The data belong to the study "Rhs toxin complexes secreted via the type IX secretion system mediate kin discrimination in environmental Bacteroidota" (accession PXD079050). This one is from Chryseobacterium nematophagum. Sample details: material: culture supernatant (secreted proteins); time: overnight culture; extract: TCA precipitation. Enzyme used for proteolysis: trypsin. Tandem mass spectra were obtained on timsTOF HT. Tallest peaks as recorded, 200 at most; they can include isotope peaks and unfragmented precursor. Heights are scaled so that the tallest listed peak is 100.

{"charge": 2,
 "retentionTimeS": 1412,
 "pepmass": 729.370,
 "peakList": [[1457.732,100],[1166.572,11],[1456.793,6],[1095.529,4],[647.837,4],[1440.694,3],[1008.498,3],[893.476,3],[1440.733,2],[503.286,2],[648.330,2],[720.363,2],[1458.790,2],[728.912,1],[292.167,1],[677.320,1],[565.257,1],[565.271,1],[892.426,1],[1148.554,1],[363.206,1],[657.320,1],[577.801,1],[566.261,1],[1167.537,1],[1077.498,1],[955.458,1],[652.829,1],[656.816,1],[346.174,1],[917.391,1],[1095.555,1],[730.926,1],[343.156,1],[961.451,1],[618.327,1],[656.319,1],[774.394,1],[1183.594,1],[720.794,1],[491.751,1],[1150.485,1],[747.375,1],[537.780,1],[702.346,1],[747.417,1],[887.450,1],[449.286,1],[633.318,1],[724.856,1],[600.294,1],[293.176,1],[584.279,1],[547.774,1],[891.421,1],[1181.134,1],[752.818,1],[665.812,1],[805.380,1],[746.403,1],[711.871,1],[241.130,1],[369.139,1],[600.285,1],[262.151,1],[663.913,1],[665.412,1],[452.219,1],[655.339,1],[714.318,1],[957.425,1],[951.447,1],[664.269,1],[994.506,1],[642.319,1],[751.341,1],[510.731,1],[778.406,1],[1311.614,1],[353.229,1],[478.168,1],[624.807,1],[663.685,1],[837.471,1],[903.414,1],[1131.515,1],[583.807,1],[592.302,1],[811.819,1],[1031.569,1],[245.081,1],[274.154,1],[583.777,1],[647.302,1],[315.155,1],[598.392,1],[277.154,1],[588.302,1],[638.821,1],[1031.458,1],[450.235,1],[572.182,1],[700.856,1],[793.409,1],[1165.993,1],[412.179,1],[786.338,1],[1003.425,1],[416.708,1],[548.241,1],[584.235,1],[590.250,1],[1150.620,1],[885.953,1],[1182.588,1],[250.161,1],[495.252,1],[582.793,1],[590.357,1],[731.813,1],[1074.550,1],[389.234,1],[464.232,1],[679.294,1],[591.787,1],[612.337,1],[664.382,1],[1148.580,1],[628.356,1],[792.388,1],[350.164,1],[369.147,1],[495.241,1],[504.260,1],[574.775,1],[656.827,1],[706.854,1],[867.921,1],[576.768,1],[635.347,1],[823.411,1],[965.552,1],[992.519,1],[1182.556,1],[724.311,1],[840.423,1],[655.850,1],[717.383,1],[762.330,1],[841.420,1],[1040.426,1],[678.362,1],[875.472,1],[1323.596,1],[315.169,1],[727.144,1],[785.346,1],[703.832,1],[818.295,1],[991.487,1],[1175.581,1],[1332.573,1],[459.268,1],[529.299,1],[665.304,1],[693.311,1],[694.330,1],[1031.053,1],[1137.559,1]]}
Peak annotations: 389.234 y3 +LEK, 503.286 y4 +N, 746.403 y6 +KD, 893.476 y7 +F, 1008.498 y8 +D, 1095.529 y9 +S, 1166.572 y10 +A, 647.837 y11²⁺ +K, 292.167 b2 +YK, 363.206 b3 +A, 450.235 b4 +S, 565.257 b5 +D, 840.423 b7 +FK, 955.458 b8 +D, 1182.588 b10 +NL, 591.787 b10²⁺, 1311.614 b11 +E, 656.319 b11²⁺, 600.294 y5-H2O, 875.472 y7-H2O, 991.487 y8-NH3, 1148.554 y10-H2O, 574.775 y10-H2O²⁺, 638.821 y11-H2O²⁺, 274.154 b2-H2O, 346.174 b3-NH3, 548.241 b5-NH3, 694.330 b6-H2O, 823.411 b7-NH3, 582.793 b10-H2O²⁺, 647.302 b11-H2O²⁺, 720.363 precursor-H2O²⁺, 1457.732 precursor, 656.816 b11²⁺ M+1, 657.320 b11²⁺ M+2, 841.420 b7 M+1
Shortlist:
* YKASDFKDNLEK (99%)
PTMs: none; Calculated mass: 1456.7198 Da; Explained intensity: 64%; Bond coverage: 11 of 11; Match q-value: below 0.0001; Measured neutral mass: 1456.725 Da; Stretches of unproven order: none